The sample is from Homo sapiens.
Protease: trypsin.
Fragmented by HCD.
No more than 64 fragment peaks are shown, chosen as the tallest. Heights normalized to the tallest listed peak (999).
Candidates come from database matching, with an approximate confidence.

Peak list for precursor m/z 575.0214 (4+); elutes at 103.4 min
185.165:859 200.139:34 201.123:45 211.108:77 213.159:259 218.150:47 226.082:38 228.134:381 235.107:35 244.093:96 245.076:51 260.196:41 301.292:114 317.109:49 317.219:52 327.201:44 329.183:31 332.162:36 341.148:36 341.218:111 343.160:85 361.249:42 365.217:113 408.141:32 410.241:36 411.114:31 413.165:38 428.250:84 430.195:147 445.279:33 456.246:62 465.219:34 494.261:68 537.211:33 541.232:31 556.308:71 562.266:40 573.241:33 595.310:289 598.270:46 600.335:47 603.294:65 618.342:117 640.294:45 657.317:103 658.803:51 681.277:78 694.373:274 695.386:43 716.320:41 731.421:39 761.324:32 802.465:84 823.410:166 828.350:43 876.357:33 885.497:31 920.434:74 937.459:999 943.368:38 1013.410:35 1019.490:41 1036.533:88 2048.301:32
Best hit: VQLSNDFDEYIM(ox)AIEQTIK with an aluminium ion in place of three protons (+23.958 Da); the site is not settled
Conf.: very likely, 90%
Lower-ranked matches: none
Protein's organism: Homo sapiens | Measured neutral mass: 2296.056 Da
Labelled peaks: y2 = 260.196; y5 = 618.342; y6 = 731.421; y7 = 802.465; b2 = 228.134; b3 = 341.218; b4 = 428.250; b6 = 681.277; b7 = 828.350; b8 = 943.368; y5-H2O = 600.335; y8-CH4SO = 885.497; b2-NH3 = 211.108; b4-H2O = 410.241; a2 = 200.139